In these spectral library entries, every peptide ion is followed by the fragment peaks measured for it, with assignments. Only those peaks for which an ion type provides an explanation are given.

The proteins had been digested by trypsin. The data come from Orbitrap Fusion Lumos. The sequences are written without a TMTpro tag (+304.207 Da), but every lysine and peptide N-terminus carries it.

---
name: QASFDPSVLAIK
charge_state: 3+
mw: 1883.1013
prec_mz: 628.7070
peakList:
  - [120.080, 11, "immonium F"]
  - [167.081, 18, "internal PS-H2O"]
  - [185.091, 6, "internal PS"]
  - [263.102, 10, "internal FD"]
  - [266.149, 10, "internal PSV-H2O"]
  - [282.108, 14, "internal DPS-H2O"]
  - [284.160, 5, "internal PSV"]
  - [300.119, 2, "internal DPS"]
  - [305.214, 7, "intact tag"]
  - [350.134, 4, "internal SFD"]
  - [397.243, 2, "internal PSVL"]
  - [433.272, 15, "b1"]
  - [451.319, 95, "y1"]
  - [504.309, 19, "b2"]
  - [564.403, 67, "y2"]
  - [573.331, 5, "b3-H2O"]
  - [591.341, 30, "b3"]
  - [635.440, 48, "y3"]
  - [710.413, 3, "a4"]
  - [720.401, 4, "b4-H2O"]
  - [738.410, 25, "b4"]
  - [748.524, 20, "y4"]
  - [835.428, 3, "b5-H2O"]
  - [847.591, 1, "y5"]
  - [853.435, 100, "b5"]
  - [934.622, 1, "y6"]
  - [1009.525, 2, "a7"]
  - [1019.509, 41, "b7-H2O"]
  - [1037.520, 17, "b7"]
  - [1108.597, 3, "a8"]
  - [1118.584, 3, "b8-H2O"]
  - [1136.592, 8, "b8"]
How sure: 0.99

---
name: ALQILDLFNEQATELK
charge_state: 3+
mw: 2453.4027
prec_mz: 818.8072
peakList:
  - [120.081, 12, "immonium F"]
  - [244.092, 9, "internal NE"]
  - [262.118, 10, "internal FN"]
  - [305.212, 6, "intact tag"]
  - [342.202, 21, "internal ILD"]
  - [372.152, 6, "internal NEQ"]
  - [376.187, 8, "internal DLF"]
  - [376.251, 15, "b1"]
  - [451.319, 92, "y1"]
  - [489.335, 33, "b2"]
  - [564.403, 88, "y2"]
  - [617.393, 94, "b3"]
  - [693.445, 36, "y3"]
  - [730.479, 58, "b4"]
  - [794.493, 45, "y4"]
  - [843.561, 24, "b5"]
  - [865.526, 28, "y5"]
  - [958.588, 100, "b6"]
  - [993.583, 8, "y6"]
  - [1071.667, 34, "b7"]
  - [1218.740, 14, "b8"]
  - [1461.811, 8, "b10"]
How sure: 0.99

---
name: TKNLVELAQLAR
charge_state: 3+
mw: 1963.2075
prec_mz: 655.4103
peakList:
  - [175.119, 65, "y1"]
  - [305.214, 56, "intact tag"]
  - [406.262, 38, "b1"]
  - [476.806, 75, "b3 2+"]
  - [533.351, 48, "b4 2+"]
  - [558.331, 28, "y5"]
  - [582.883, 71, "b5 2+"]
  - [647.404, 100, "b6 2+"]
  - [671.420, 74, "y6"]
  - [703.944, 34, "b7 2+"]
  - [800.466, 63, "y7"]
  - [899.524, 46, "y8"]
  - [1126.646, 46, "y10"]
How sure: 0.99

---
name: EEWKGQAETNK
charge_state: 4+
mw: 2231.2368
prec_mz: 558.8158
peakList:
  - [159.091, 19, "immonium W"]
  - [186.087, 11, "internal GQ"]
  - [201.086, 6, "internal AE"]
  - [257.125, 3, "internal GQA"]
  - [283.184, 3, "y2 2+"]
  - [305.214, 32, "intact tag"]
  - [325.196, 3, "y3-NH3 2+"]
  - [434.256, 21, "b1"]
  - [451.319, 49, "y1"]
  - [490.328, 4, "internal KG"]
  - [563.298, 50, "b2"]
  - [565.362, 45, "y2"]
  - [582.337, 10, "b4-H2O 2+"]
  - [591.343, 100, "b4 2+"]
  - [618.388, 7, "internal KGQ"]
  - [619.854, 42, "b5 2+"]
  - [666.409, 36, "y3"]
  - [683.883, 55, "b6 2+"]
  - [719.401, 19, "b7 2+"]
  - [721.384, 6, "a3"]
  - [749.378, 9, "b3"]
  - [777.440, 7, "y4-H2O"]
  - [783.924, 17, "b8 2+"]
  - [795.453, 7, "y4"]
  - [866.490, 8, "y5"]
  - [1033.561, 2, "y7-H2O"]
How sure: 0.99

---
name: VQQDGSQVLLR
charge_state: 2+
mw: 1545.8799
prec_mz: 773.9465
peakList:
  - [175.119, 50, "y1"]
  - [271.176, 15, "y2-NH3"]
  - [273.119, 5, "internal GSQ"]
  - [288.203, 12, "y2"]
  - [305.214, 33, "intact tag"]
  - [372.187, 7, "internal GSQV"]
  - [376.287, 54, "a1"]
  - [384.260, 10, "y3-NH3"]
  - [401.285, 15, "y3"]
  - [404.283, 100, "b1"]
  - [500.354, 11, "y4"]
  - [532.341, 42, "b2"]
  - [628.413, 5, "y5"]
  - [660.400, 21, "b3"]
  - [765.440, 25, "prec-NH3 2+"]
  - [765.935, 42, "prec-NH3 2+ isotope"]
  - [832.446, 9, "b5"]
  - [887.491, 18, "y8"]
  - [919.482, 11, "b6"]
  - [1015.548, 17, "y9"]
  - [1047.536, 27, "b7"]
  - [1048.539, 31, "b7 isotope"]
  - [1126.592, 19, "y10-NH3"]
  - [1143.606, 39, "y10"]
  - [1146.607, 15, "b8"]
  - [1259.693, 8, "b9"]
How sure: 0.99